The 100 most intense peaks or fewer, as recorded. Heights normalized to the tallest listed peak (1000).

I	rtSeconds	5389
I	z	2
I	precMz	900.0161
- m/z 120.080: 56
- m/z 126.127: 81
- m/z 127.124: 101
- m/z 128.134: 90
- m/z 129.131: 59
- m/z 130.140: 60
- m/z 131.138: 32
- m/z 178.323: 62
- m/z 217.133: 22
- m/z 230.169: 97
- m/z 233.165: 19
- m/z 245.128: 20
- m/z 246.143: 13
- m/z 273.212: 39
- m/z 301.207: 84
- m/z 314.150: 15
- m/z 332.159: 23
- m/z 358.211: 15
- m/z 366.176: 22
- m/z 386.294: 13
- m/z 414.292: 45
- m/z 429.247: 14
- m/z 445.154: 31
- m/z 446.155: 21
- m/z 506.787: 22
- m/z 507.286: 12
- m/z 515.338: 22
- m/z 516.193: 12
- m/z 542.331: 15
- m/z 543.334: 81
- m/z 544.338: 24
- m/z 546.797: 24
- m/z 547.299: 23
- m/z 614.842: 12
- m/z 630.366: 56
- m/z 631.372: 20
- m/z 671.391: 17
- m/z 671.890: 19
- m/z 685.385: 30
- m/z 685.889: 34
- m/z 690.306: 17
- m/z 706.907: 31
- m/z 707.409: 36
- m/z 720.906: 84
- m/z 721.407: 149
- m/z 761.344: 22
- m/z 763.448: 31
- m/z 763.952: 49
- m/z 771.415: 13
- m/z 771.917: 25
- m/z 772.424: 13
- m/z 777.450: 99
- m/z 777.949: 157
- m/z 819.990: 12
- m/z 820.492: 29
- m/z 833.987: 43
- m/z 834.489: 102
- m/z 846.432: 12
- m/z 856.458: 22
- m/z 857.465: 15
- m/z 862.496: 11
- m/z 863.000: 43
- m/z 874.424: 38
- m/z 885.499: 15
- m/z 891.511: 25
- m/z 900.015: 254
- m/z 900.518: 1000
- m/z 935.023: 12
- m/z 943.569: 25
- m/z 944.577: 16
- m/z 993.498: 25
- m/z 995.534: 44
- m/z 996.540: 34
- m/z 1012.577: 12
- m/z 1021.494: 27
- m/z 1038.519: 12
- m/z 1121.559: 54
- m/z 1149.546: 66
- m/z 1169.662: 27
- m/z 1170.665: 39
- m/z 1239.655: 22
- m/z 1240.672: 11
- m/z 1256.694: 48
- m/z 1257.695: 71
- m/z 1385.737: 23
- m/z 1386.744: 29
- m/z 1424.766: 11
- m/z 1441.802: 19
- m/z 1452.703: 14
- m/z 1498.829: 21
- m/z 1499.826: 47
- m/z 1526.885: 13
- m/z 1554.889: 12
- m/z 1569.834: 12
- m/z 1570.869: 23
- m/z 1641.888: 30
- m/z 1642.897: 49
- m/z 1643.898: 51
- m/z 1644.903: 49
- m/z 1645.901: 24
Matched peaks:
120.080,immonium F
126.127,reporter ion
127.124,reporter ion
128.134,reporter ion
129.131,reporter ion
130.140,reporter ion
131.138,reporter ion
230.169,cleaved tag
246.143,y3
273.212,a1
301.207,b1
358.211,internal-PFL
386.294,a2
414.292,b2
429.247,internal-PFLA
506.787,b7^2
507.286,b7^2+i
515.338,a3
542.331,internal-PFLAI
543.334,b3
544.338,b3+i
546.797,b8-17^2
547.299,b8-17^2+i
630.366,b4
631.372,b4+i
685.385,b10^2
685.889,b10^2+i
720.906,b11^2
777.450,b12^2
777.949,b12^2+i
833.987,b13^2
856.458,b6
857.465,b6+i
862.496,b14^2
891.511,prec-17^2
900.015,prec^2
943.569,y9
944.577,y9+i
995.534,b7-17
996.540,b7-17+i
1012.577,b7
1169.662,y11
1239.655,b9-17
1256.694,b9
1257.695,b9+i
1385.737,y13
1386.744,y13+i
1498.829,y14
Candidates:
1. (tmt)-ALESPERPFLAILGG, 99%
Formula: C80[13C]4H136N19[15N]O23
Calculated monoisotopic mass: 1798.0192 Da
Mass error: -0.8 ppm
Explained intensity: 47%
From protein: Phosphoglycerate kinase 1 (PGK1, P00558)
Protein positions: 200-214
Taxon: Homo sapiens
Termini: one end was not made by the enzyme
Order not fixed by the main ion series: P5-E6, P8-F9

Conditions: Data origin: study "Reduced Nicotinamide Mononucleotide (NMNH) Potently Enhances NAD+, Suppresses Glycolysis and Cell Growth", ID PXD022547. Material from Homo sapiens was analysed. Conditions of this sample: material: cultured cells. The protein sample was treated with trypsin for digestion. Which instrument and fragmentation? Orbitrap Fusion Lumos and HCD.